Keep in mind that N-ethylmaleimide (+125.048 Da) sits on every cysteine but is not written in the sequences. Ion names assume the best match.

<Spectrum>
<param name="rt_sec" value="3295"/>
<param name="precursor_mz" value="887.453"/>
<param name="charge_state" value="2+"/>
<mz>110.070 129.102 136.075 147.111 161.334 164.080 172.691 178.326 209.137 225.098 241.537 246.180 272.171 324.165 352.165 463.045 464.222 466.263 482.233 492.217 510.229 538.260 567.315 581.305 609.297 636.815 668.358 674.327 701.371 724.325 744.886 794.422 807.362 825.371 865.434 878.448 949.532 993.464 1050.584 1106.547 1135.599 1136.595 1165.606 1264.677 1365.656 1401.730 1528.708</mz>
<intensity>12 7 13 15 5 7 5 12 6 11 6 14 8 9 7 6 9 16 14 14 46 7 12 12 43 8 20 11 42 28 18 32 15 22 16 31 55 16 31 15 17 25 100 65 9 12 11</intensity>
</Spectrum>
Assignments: 147.111: y1 +K; 246.180: y2 +V; 466.263: y4 +GY; 567.315: y5 +T; 668.358: y6 +T; 949.532: y9 +PAI; 1050.584: y10 +T; 1165.606: y11 +D; 1264.677: y12 +V; 1401.730: y13 +H; 701.371: y13^2; 744.886: y14^2 +S; 794.422: y15^2 +V; 510.229: b5; 609.297: b6 +V; 724.325: b7 +D; 825.371: b8 +T; 993.464: b10 +PA; 1106.547: b11 +I; 1365.656: b14 +TTG; 1528.708: b15 +Y; 129.102: y1-18; 492.217: b5-18; 807.362: b8-18; 674.327: b14-18^2; 482.233: a5; 581.305: a6; 878.448: p-18^2; 225.098: int. SH; 324.165: int. VSH; 110.070: immonium H; 136.075: immonium Y
Peptide call: ADVSHVDTPAITTGYVK
ID confidence: secure
Mods: none
Theoretical neutral mass: 1772.8945 Da
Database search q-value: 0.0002
Termini: one end was not made by the enzyme
Order taken from the database: A1-D2, P9-A10

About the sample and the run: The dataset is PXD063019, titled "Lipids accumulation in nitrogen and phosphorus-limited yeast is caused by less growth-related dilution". Species in the dataset: Yarrowia lipolytica and Rhodotorula toruloides. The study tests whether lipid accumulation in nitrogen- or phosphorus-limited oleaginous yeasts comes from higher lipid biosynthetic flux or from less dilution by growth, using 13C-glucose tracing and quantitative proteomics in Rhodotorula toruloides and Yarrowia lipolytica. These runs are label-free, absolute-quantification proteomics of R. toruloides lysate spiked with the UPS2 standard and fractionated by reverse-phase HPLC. Sample details: strain: IFO0880; material: cells; method: label-free data-dependent acquisition, Orbitrap Fusion Lumos. Digestion of the proteins employed trypsin. Peptide fragmentation: HCD.